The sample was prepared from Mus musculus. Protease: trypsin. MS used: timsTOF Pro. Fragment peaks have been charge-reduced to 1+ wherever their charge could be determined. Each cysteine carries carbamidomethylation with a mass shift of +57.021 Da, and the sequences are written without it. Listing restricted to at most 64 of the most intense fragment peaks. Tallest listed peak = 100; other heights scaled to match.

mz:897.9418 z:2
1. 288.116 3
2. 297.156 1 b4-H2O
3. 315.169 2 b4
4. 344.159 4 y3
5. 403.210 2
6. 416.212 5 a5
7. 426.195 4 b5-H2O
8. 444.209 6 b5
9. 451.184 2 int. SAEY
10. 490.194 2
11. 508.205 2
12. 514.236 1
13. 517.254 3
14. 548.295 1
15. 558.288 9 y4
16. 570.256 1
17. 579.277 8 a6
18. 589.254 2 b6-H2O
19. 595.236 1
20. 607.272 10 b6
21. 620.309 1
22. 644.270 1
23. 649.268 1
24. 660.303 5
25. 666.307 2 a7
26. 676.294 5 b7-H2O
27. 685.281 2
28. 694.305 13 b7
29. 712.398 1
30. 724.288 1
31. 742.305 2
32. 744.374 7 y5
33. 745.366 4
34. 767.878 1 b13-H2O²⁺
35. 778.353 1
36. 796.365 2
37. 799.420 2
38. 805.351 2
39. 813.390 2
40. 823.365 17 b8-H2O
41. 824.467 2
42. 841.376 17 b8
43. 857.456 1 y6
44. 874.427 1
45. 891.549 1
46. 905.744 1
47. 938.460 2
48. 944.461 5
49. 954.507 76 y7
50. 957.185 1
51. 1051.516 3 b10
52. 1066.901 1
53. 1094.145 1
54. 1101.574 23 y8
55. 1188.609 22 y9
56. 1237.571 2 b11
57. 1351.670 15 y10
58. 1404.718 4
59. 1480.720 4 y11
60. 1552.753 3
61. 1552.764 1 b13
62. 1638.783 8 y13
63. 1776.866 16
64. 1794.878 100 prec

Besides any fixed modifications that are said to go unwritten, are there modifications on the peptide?
Yes, the peptide bears hydroxyisobutyrylation on K12.

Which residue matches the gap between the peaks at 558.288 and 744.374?
Delta = 186.086; match: tryptophan (W) (residue mass 186.079).

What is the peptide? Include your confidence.
  GVSAEYSFPLWK[+86.0368]TSH (prob. 90%)